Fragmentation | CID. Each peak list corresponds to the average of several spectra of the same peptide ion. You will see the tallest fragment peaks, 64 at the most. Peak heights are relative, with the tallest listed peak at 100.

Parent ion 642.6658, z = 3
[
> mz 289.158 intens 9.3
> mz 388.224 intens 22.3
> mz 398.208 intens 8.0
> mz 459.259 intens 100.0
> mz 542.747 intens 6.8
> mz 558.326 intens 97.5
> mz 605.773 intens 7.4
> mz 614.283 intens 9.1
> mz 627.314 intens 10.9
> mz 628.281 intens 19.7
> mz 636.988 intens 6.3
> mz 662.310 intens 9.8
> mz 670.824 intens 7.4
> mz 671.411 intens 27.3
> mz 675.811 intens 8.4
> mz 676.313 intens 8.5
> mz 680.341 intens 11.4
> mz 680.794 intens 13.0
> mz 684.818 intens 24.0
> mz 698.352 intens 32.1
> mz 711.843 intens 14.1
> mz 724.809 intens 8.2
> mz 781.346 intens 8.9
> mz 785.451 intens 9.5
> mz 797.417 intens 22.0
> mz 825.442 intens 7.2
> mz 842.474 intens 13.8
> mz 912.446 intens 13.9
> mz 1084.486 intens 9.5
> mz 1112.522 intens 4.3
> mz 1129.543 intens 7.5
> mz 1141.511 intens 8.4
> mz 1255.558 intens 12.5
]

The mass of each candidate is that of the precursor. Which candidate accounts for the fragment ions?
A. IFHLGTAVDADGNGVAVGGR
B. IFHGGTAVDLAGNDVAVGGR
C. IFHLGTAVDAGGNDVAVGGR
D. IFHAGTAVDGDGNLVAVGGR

IFHAGTAVDGDGNLVAVGGR (D).

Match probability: 99%
Explained peaks: [(289.158, "y_3"), (388.224, "y_4"), (459.259, "y_5"), (558.326, "y_6"), (671.411, "y_7"), (785.451, "y_8"), (842.474, "y_9"), (1129.543, "y_12"), (398.208, "b_3"), (627.314, "b_6"), (698.352, "b_7"), (797.417, "b_8"), (912.446, "b_9"), (1084.486, "b_11"), (542.747, "b_11²⁺"), (1141.511, "b_12"), (1255.558, "b_13"), (628.281, "b_13²⁺"), (684.818, "b_14²⁺"), (825.442, "y_9-NH3"), (1112.522, "y_12-NH3"), (680.341, "b_7-H2O"), (675.811, "b_14-H2O²⁺"), (676.313, "b_14-NH3²⁺"), (636.988, "prec-NH3³⁺")]